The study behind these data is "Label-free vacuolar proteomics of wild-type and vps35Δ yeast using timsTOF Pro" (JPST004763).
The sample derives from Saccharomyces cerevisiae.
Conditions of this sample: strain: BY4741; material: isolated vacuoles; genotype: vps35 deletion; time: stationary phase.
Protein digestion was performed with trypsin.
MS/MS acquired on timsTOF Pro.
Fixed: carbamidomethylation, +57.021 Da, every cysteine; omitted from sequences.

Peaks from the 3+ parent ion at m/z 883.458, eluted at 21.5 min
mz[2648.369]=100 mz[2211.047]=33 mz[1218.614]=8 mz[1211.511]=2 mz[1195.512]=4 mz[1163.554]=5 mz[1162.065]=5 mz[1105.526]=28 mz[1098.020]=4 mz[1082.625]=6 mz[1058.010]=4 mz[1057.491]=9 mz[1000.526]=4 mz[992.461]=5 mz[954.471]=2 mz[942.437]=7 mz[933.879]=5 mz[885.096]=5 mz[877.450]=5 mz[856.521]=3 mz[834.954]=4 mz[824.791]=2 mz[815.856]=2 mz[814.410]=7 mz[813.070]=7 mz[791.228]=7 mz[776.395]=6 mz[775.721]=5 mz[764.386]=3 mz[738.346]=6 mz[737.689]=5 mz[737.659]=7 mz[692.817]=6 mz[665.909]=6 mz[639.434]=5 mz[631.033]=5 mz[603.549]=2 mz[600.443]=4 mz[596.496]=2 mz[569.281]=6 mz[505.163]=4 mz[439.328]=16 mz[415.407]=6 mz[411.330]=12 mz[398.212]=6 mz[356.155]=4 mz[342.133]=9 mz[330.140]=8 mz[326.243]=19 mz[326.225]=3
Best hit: LVLIPEDDNLNHFQTLPTNALDR (good, 90%)
Elemental formula: C117H186N32O38 | Calculated monoisotopic mass: 2647.3606 Da | Explained intensity: 45% | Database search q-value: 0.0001 | Precursor neutral mass: 2647.352 Da
Ions assigned: 877.450 y15++, 1105.526 y19++, 1162.065 y20++, 1218.614 y21++, 326.243 b3, 439.328 b4, 411.330 a4, 2648.369 precursor